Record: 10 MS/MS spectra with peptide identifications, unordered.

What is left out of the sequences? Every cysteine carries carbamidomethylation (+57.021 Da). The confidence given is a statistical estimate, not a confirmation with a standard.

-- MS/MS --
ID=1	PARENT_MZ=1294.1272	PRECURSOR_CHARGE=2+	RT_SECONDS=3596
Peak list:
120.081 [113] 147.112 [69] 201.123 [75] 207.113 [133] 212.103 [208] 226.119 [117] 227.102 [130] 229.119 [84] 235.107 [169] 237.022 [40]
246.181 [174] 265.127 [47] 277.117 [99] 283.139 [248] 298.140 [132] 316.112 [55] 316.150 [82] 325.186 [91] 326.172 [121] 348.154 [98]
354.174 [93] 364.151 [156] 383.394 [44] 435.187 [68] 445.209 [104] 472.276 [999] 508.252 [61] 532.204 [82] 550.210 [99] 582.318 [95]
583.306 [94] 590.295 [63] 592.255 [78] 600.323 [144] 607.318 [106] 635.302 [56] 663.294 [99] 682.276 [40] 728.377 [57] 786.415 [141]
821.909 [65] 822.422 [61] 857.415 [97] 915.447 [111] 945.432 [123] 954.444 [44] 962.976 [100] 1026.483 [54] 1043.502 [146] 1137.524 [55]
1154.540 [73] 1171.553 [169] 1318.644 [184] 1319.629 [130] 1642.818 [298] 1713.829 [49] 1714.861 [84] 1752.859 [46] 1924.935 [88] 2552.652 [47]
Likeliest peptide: DISFEAPNAPQVFQQEWQPEVK - confident, 99%
Fragment assignments: F immonium (120.081); y1 (147.112); a2 (201.123); int SF-CO (207.113); int PN (212.103); int PQ (226.119); int PE (227.102); b2 (229.119); int SF (235.107); y2 (246.181); int FE (277.117); int APN (283.139); b3-H2O (298.140); b3 (316.150); int PQV (325.186); int FEA (348.154); int APNA (354.174); int SFE (364.151); int SFEA (435.187); b4-H2O (445.209); y4 (472.276); int PNAPQ (508.252); y5-H2O (582.318); y5-NH3 (583.306); b5 (592.255); y5 (600.323); int PNAPQV (607.318); a6 (635.302); b6 (663.294); y6 (786.415); y13^2 (821.909); y14^2 (857.415); y7 (915.447); b9 (945.432); y16-NH3^2 (954.444); y16^2 (962.976); y8-NH3 (1026.483); y8 (1043.502); y9-NH3 (1154.540); y9 (1171.553); y10 (1318.644); y13 (1642.818); y14 (1713.829); y16 (1924.935)

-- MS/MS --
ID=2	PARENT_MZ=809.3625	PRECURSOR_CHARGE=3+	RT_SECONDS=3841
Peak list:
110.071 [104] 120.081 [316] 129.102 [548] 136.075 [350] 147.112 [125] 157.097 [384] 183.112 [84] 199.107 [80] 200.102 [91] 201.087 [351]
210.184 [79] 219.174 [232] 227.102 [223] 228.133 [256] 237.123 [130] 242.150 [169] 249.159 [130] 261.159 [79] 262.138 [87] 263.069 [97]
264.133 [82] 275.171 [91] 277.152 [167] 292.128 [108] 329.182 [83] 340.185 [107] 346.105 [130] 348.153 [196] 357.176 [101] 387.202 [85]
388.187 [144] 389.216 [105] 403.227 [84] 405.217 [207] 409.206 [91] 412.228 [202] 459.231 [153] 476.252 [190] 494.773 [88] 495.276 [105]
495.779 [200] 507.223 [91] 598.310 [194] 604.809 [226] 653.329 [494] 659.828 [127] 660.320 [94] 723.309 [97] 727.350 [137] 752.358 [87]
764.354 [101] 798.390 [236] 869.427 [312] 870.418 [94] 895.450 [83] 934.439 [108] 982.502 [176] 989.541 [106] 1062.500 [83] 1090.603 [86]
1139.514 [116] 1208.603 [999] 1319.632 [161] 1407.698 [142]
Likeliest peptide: DM(+15.99)TIQDFGVTYDELEPFFDK - fairly confident, 90%
Fragment assignments: F immonium (120.081); y1-H2O (129.102); Y immonium (136.075); y1 (147.112); y2 (262.138); b2 (263.069); b3-H2O (346.105); y3 (409.206); y5 (653.329); y6-H2O (764.354); y7 (895.450); y9 (1139.514)

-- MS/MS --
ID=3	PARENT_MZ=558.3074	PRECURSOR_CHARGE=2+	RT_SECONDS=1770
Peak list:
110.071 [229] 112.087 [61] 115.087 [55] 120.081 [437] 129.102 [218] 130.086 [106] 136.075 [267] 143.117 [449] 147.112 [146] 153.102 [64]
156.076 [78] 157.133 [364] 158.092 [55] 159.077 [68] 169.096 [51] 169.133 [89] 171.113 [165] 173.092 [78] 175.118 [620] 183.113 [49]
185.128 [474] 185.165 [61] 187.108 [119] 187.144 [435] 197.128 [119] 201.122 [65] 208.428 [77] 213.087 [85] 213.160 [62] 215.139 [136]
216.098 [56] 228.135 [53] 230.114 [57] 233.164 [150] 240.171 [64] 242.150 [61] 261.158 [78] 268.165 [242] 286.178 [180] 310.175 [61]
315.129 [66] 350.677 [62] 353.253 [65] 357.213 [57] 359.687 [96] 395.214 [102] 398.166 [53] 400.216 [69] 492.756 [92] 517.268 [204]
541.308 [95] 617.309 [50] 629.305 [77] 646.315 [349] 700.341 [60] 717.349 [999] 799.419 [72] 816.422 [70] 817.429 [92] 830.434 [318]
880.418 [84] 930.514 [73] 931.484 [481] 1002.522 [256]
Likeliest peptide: IATLAENLDR - confident, 99%
Fragment assignments: R-NH3 immonium (112.087); a2 (157.133); y1-NH3 (158.092); int AT (173.092); y1 (175.118); b2 (185.128); int TL-CO (187.144); int TL-H2O (197.128); int TL (215.139); int NL (228.135); b3-H2O (268.165); b3 (286.178); int AEN (315.129); int ATLA (357.213); y9-H2O^2 (492.756); y4 (517.268); y5 (646.315); y6 (717.349); y7 (830.434); y8 (931.484); y9 (1002.522)

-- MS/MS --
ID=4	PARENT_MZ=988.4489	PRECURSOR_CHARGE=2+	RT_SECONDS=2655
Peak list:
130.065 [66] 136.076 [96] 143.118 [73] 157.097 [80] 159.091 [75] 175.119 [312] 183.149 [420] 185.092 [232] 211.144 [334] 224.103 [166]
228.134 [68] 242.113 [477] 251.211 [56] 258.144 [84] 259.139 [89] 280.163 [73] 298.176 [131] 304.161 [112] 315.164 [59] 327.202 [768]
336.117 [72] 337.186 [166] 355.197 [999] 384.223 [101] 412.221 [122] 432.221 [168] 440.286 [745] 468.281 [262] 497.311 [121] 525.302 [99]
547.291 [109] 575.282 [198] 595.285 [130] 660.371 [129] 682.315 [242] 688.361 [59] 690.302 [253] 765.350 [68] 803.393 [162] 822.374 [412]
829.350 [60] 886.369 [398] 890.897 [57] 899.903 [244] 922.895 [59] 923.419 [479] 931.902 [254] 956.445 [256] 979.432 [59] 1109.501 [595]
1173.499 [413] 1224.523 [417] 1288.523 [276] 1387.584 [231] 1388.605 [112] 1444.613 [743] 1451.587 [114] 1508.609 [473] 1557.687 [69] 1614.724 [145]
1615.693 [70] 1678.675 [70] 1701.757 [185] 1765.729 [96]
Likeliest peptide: LPSGIGYDWTGM(+15.99)SYQER - confident, 99%
Fragment assignments: Y immonium (136.076); int PS-CO (157.097); W immonium (159.091); y1 (175.119); a2 (183.149); int PS (185.092); b2 (211.144); int PSG-H2O (224.103); int GIG (228.134); int PSG (242.113); int SGI (258.144); b3-H2O (280.163); b3 (298.176); y2 (304.161); int SGIG (315.164); a4 (327.202); int GYD (336.117); b4-H2O (337.186); b4 (355.197); int PSGIG (412.221); y3 (432.221); a5 (440.286); b5 (468.281); a6 (497.311); b6 (525.302); int PSGIGY (575.282); y4 (595.285); a7 (660.371); y5 (682.315); b7 (688.361); y6-CH4SO (765.350); b8 (803.393); y7-CH4SO (822.374); y6 (829.350); y7 (886.369); y16-CH4SO^2 (899.903); y16-H2O^2 (922.895); y8-CH4SO (923.419); y16^2 (931.902); precursor-CH4SO^2 (956.445); precursor-H2O^2 (979.432); y9-CH4SO (1109.501); y9 (1173.499); y10-CH4SO (1224.523); y10 (1288.523); y11-CH4SO (1387.584); y12-CH4SO (1444.613); y11 (1451.587); y12 (1508.609); y13-CH4SO (1557.687); y14-CH4SO (1614.724); y15-CH4SO (1701.757)

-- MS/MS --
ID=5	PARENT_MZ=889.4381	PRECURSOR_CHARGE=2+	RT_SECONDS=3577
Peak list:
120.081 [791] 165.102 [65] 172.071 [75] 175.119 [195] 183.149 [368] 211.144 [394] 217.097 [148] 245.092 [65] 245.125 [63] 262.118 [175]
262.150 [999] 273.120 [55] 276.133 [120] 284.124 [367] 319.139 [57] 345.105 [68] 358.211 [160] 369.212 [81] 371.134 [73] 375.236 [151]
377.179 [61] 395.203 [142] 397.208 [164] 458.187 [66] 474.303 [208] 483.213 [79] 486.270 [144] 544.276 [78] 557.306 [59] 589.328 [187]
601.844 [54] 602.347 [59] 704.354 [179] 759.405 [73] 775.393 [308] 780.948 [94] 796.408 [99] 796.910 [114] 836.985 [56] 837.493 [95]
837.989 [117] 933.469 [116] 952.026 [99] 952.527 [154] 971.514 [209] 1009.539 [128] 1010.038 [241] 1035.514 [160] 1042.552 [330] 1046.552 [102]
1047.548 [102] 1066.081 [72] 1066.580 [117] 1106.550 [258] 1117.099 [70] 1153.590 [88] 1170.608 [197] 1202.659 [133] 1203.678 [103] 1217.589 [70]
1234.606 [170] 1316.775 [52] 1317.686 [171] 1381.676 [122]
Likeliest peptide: DAPLFQAM(+15.99)LADDVLSR - fairly confident, 90%
Fragment assignments: F immonium (120.081); y1 (175.119); int PL-CO (183.149); int PL (211.144); y2-NH3 (245.125); y2 (262.150); int FQ (276.133); b3 (284.124); y3-NH3 (358.211); a4 (369.212); y3 (375.236); b4 (397.208); y4 (474.303); int PLFQ (486.270); b5 (544.276); int PLFQA (557.306); y5 (589.328); y6 (704.354); y7 (775.393); y14^2 (796.408); y14^2 isotope (796.910); y9-CH4SO (971.514); y9 (1035.514); y10-CH4SO (1042.552); y10 (1106.550); y11-CH4SO (1170.608); y11-NH3 (1217.589); y11 (1234.606); y12-CH4SO (1317.686); y12 (1381.676)

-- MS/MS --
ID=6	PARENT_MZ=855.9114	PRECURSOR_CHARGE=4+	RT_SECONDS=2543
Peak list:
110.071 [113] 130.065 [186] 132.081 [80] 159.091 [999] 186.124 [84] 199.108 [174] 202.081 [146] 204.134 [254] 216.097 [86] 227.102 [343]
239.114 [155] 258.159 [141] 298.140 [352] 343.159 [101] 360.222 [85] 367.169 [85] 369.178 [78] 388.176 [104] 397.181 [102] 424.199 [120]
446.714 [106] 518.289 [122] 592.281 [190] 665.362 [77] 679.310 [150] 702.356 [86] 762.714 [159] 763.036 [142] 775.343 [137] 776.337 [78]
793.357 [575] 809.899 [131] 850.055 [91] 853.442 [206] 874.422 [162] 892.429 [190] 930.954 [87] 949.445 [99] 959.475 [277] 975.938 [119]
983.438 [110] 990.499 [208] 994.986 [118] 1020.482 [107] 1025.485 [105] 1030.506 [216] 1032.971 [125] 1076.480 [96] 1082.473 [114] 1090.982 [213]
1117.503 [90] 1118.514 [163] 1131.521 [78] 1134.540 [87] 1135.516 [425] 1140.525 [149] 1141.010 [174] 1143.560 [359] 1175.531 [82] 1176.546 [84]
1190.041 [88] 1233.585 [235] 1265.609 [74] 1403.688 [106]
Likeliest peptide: THGAGPASNVGADPEAAGLESQGLGWHSTFGTGVGK - confident, 99%
Fragment assignments: H immonium (110.071); W immonium (159.091); y2-H2O (186.124); int PE-CO (199.108); int SN (202.081); y2 (204.134); int SQ (216.097); int PE (227.102); b2 (239.114); int PEA (298.140); int VGAD (343.159); y4 (360.222); b4 (367.169); int PEAA (369.178); b9-H2O^2 (388.176); b9^2 (397.181); b5 (424.199); b10^2 (446.714); y6 (518.289); b7 (592.281); y7 (665.362); b8 (679.310); y14^2 (702.356); y23^3 (762.714); b9-H2O (775.343); b9-NH3 (776.337); b9 (793.357); y16^2 (809.899); y9 (853.442); y17^2 (874.422); b10 (892.429); y18^2 (930.954); b11 (949.445); y19^2 (959.475); y10 (990.499); y20^2 (994.986); b12 (1020.482); y21^2 (1030.506); b13-H2O (1117.503); y23-H2O^2 (1134.540); b13 (1135.516); y23^2 (1143.560); y12 (1233.585); y14 (1403.688)

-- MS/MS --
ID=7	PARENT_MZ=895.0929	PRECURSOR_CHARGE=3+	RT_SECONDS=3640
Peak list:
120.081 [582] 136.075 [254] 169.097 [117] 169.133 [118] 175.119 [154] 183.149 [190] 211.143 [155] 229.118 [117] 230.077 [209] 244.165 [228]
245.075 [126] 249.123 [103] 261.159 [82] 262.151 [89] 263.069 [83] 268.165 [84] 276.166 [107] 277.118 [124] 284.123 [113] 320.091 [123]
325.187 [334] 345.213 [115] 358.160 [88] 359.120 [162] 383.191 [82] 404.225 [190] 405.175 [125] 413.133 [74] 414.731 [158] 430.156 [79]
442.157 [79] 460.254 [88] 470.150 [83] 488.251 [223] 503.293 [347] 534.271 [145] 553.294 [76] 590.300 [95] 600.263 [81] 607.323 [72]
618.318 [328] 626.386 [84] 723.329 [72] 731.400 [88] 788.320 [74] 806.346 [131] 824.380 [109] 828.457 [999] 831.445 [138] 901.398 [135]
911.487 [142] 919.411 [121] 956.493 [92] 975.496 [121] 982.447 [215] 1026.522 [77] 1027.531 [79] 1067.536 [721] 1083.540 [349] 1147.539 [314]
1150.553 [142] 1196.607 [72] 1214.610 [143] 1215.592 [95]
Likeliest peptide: DNEAGLDPAVPLNYFPDDNPALTPK - fairly confident, 90%
Fragment assignments: F immonium (120.081); Y immonium (136.075); b2 (230.077); y2 (244.165); int PAV (268.165); int DPA (284.123); int PLN (325.187); y3 (345.213); b3 (359.120); int GLDP (383.191); b4-NH3 (413.133); b4 (430.156); int PDDN (442.157); b5-NH3 (470.150); int PLNY (488.251); y10^2 (534.271); b6 (600.263); y6 (626.386); b10 (982.447); y10 (1067.536); y11 (1214.610)
Apparently also in the isolation window: FEQADGGTLFLDEIGDM(+15.99)PLDVQTR (3+, m/z 895.09): y1 (175.119); y2 (276.166); b2 (277.118); y3 (404.225); b3 (405.175); y4 (503.293); y5 (618.318); y6 (731.400); y7 (828.457); b9 (919.411); y8 (975.496); y10 (1147.539)

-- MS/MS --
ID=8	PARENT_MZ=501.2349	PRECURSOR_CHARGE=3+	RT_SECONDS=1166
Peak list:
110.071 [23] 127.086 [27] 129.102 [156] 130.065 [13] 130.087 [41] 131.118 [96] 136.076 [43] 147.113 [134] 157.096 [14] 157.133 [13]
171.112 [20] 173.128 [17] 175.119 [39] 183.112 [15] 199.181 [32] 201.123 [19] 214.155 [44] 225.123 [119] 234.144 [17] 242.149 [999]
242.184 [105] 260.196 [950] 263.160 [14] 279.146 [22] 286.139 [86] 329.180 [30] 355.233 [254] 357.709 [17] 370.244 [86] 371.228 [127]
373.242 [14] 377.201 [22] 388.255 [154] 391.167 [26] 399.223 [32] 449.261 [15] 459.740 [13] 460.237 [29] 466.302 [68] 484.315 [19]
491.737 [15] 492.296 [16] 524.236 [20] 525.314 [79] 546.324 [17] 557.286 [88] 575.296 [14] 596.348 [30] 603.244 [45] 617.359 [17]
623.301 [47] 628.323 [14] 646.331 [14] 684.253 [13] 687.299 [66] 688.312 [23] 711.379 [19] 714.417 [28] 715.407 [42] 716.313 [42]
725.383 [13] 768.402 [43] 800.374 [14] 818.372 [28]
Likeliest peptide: KDM(+15.99)PDLVYM(+15.99)TEK - fairly confident, 90%
Fragment assignments: y1-H2O (129.102); y1-NH3 (130.087); Y immonium (136.076); y1 (147.113); y3 (377.201); b3 (391.167); y4-CH4SO (460.237); y4 (524.236); b5 (603.244); y5-CH4SO (623.301); y5 (687.299)

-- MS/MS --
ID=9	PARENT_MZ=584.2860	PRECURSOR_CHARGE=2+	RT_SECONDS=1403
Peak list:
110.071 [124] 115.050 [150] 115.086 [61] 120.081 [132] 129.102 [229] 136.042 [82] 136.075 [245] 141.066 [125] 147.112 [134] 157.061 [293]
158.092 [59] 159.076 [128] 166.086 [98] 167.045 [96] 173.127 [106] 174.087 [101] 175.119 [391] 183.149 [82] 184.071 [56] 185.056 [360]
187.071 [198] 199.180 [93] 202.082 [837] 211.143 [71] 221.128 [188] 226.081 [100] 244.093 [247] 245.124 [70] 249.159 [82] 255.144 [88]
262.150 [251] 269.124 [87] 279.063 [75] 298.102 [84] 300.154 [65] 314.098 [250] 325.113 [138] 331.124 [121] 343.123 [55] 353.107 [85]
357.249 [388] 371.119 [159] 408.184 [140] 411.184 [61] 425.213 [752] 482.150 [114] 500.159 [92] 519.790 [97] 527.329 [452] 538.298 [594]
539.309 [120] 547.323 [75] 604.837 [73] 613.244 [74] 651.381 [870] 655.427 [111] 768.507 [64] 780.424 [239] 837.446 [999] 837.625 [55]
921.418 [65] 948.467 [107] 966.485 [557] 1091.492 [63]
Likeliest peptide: SNEGELIYSR - confident, 99%
Fragment assignments: Y immonium (136.075); y1-NH3 (158.092); int EG-CO (159.076); a2 (174.087); y1 (175.119); b2-H2O (184.071); b2-NH3 (185.056); int EG (187.071); b2 (202.082); int NE-H2O (226.081); int NE (244.093); y2-NH3 (245.124); y2 (262.150); int GEL (300.154); b3-NH3 (314.098); b3 (331.124); b4-NH3 (371.119); y3-NH3 (408.184); y3 (425.213); b5-NH3 (500.159); y4 (538.298); b6-NH3 (613.244); y5 (651.381); y6 (780.424); y7 (837.446); y8 (966.485)

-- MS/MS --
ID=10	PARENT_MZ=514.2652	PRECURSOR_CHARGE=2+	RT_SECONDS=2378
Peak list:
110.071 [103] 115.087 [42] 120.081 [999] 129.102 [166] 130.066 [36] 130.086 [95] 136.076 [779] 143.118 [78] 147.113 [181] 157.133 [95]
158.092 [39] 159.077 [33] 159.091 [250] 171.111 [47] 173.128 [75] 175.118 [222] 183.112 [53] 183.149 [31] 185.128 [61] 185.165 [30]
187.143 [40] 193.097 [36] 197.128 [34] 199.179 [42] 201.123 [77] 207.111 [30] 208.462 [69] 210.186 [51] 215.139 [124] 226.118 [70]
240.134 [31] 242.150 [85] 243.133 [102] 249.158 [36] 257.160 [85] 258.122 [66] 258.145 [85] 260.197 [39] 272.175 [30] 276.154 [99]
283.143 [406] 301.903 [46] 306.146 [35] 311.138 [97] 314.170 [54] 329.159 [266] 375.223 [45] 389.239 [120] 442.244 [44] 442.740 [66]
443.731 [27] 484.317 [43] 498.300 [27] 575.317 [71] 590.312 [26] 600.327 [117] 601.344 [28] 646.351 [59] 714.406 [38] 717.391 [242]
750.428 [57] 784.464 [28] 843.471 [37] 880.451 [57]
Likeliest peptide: FYAAWIEK - confident, 99%
Fragment assignments: F immonium (120.081); y1-H2O (129.102); y1-NH3 (130.086); Y immonium (136.076); y1 (147.113); W immonium (159.091); int IE-CO (215.139); int IE (243.133); int AW (258.122); y2-H2O (258.145); y2 (276.154); a2 (283.143); int YAA (306.146); b2 (311.138); int AAW (329.159); y3 (389.239); int AAWI (442.244); y4 (575.317); y5 (646.351); y6 (717.391); y7 (880.451)

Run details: Proteolysis was carried out with trypsin. Precursors were fragmented using HCD; instrument: Q Exactive.